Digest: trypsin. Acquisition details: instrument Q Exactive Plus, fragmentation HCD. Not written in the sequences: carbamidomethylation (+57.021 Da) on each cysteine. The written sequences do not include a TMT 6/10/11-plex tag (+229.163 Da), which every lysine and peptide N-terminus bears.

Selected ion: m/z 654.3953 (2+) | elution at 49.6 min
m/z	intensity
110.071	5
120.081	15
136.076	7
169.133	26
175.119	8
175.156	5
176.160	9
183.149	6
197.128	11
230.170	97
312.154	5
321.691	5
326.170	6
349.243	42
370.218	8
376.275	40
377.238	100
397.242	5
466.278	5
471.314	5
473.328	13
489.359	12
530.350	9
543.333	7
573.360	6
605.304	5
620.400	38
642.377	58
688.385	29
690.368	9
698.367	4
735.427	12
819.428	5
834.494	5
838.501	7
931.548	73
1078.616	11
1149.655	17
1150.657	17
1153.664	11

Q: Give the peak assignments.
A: {"y1 +K": 376.275, "y2 +L": 489.359, "y3 +M": 620.400, "y4 +D": 735.427, "y5 +V": 834.494, "y6 +P": 931.548, "y6²⁺": 466.278, "b1 +F": 377.238, "b3 +PV": 573.360, "b4 +D": 688.385, "b5 +M": 819.428, "a1": 349.243, "int. PV-CO": 169.133, "int. PV": 197.128, "int. PVD": 312.154, "immonium F": 120.081, "tag ion": 230.170}

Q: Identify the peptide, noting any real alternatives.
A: FPVDMLK - very high